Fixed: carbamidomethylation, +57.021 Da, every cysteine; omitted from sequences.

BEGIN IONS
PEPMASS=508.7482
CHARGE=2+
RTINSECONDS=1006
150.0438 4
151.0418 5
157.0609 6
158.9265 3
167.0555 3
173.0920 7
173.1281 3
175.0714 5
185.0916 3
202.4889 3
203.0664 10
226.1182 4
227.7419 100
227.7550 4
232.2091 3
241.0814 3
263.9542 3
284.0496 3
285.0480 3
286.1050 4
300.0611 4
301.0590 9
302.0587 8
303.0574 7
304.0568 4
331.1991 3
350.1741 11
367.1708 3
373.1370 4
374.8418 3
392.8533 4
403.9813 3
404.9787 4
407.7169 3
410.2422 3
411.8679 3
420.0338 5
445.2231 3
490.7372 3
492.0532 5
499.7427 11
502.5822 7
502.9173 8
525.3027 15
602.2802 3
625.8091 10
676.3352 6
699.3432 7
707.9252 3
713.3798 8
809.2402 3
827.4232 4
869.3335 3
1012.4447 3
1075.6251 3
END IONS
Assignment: SDTSTPPSPK
P(correct): 0.90
Lower-ranked matches: n/a
Mods: none
Chemical formula: C42H69N11O18
Theoretical neutral mass: 1015.4822 Da
Matched intensity: 18%
Bond coverage: 4 of 9
Residues the ladder does not order: S1-D2, S4-T5, S8-K10
Explained peaks: 175.07 is a2 | 203.07 is b2 | 286.11 is b3-H2O | 331.20 is y3 | 373.14 is b4-H2O | 407.72 is y8(2+) | 410.24 is y4-H2O | 499.74 is p-H2O(2+) | 525.30 is y5 | 713.38 is y7

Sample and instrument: The protease used was trypsin. Fragment ions were generated by HCD.